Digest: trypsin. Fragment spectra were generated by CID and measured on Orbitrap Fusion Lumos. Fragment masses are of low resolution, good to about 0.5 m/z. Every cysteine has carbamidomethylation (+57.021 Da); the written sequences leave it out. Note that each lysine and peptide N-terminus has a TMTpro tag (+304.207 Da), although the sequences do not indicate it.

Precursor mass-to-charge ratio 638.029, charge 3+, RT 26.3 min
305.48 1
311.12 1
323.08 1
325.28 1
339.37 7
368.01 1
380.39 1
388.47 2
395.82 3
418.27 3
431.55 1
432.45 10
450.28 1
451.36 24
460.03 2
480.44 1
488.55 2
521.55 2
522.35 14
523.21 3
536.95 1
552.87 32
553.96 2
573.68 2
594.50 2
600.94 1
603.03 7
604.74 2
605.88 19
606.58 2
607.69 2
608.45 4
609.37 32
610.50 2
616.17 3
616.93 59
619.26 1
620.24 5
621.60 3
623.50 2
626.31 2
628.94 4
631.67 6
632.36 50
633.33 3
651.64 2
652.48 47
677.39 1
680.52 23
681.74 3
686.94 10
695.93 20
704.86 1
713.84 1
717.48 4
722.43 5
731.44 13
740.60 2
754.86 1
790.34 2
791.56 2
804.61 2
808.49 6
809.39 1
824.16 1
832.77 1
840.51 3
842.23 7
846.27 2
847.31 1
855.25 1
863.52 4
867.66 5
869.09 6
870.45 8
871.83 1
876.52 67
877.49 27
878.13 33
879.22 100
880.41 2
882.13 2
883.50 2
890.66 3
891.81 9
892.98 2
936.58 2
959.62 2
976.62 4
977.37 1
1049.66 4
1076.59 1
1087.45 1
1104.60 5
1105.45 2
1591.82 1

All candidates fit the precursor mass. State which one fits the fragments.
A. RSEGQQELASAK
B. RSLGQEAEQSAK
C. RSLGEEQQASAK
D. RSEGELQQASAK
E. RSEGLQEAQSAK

D, which is RSEGELQQASAK. Tally of matched b and y ions: 13 for A, 10 for B, 17 for C, 21 for D and 15 for E.

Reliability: 99%
Annotation: b3^2+ = 339.37 | b5^2+ = 432.45 | y1 = 451.36 | y2 = 522.35 | y2 iso1 = 523.21 | b7^2+ = 552.87 | y3 = 609.37 | y3 iso1 = 610.50 | b8^2+ = 616.93 | parent-H2O^3+ = 632.36 | b9^2+ = 652.48 | y4 = 680.52 | b10-H2O^2+ = 686.94 | b10^2+ = 695.93 | b11-H2O^2+ = 722.43 | b11^2+ = 731.44 | y5-NH3 = 791.56 | y5 = 808.49 | y5 iso1 = 809.39 | b5 = 863.52 | y6 = 936.58 | b6 = 976.62 | y7 = 1049.66 | b7 = 1104.60 | b7 iso1 = 1105.45